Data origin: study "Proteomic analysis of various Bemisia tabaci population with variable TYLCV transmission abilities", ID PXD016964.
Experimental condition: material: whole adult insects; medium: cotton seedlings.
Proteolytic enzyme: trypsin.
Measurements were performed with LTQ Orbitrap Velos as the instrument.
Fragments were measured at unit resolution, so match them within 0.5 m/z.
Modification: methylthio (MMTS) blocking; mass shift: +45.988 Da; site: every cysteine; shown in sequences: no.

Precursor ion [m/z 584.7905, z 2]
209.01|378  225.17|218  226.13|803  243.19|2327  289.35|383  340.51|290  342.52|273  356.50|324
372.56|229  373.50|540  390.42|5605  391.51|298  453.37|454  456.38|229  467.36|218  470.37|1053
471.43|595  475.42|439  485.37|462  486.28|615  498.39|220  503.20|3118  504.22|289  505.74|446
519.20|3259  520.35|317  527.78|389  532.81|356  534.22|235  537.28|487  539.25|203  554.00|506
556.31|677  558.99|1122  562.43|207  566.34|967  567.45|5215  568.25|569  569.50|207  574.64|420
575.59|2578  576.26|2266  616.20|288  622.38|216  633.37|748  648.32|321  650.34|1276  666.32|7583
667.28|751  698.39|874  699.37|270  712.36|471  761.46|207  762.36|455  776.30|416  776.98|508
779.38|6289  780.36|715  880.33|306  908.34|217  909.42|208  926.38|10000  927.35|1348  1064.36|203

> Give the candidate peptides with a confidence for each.
NQFLFETNR
Reliability: high

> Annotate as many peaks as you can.
289.35 [y2+] | 519.20 [y4+] | 666.32 [y5+] | 779.38 [y6+] | 926.38 [y7+] | 243.19 [b2+] | 503.20 [b4+] | 650.34 [b5+] | 880.33 [b7+] | 648.32 [y5-H2O+] | 225.17 [b2-H2O+] | 226.13 [b2-NH3+] | 485.37 [b4-H2O+] | 486.28 [b4-NH3+] | 633.37 [b5-NH3+] | 575.59 [parent-H2O++] | 504.22 [b4+ isotope] | 520.35 [y4+ isotope] | 667.28 [y5+ isotope] | 780.36 [y6+ isotope] | 927.35 [y7+ isotope]

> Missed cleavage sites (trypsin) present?
No missed sites.

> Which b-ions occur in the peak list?
b2, b4, b5 and b7.